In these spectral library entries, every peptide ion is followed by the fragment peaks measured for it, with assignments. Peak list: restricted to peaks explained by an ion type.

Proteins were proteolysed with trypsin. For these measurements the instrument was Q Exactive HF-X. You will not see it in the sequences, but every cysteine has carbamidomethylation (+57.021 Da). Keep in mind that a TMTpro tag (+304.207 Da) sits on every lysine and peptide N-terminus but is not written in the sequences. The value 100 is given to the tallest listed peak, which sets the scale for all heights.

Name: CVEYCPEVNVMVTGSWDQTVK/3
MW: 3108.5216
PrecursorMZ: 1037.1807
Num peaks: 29
136.076 5 immonium Y
186.124 5 VN-CO internal
203.121 5 VM-CO internal
214.119 9 VN internal
227.103 23 PE internal
231.116 5 VM internal
305.215 9 tag ion
326.171 14 PEV internal
387.134 7 CPE internal
440.214 20 PEVN internal
451.321 42 y(1)
465.246 9 b(1)
539.282 11 PEVNV internal
550.389 22 y(2)
564.314 5 b(2)
651.437 18 y(3)
693.357 23 b(3)
762.466 5 y(4)-NH3
779.496 9 y(4)
856.420 37 b(4)
894.522 15 y(5)
988.456 15 a(5)
1016.451 100 b(5)
1224.659 6 y(8)
1242.546 23 b(7)
1325.700 18 y(9)
1341.615 11 b(8)
1455.658 13 b(9)
1554.725 65 b(10)
Probability: 99%

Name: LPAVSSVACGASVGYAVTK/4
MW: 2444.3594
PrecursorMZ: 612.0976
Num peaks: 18
136.076 20 immonium Y
221.092 5 GY internal
232.075 5 AC internal
289.097 9 ACG internal
418.299 55 b(1)
451.320 48 y(1)
552.368 100 y(2)
586.389 91 b(3)
651.437 26 y(3)
685.457 56 b(4)
722.473 16 y(4)
772.490 8 b(5)
841.512 47 b(6)-H2O
859.520 11 b(6)
885.536 6 y(5)
942.559 14 y(6)
958.589 11 b(7)
1029.629 6 b(8)
Probability: 99%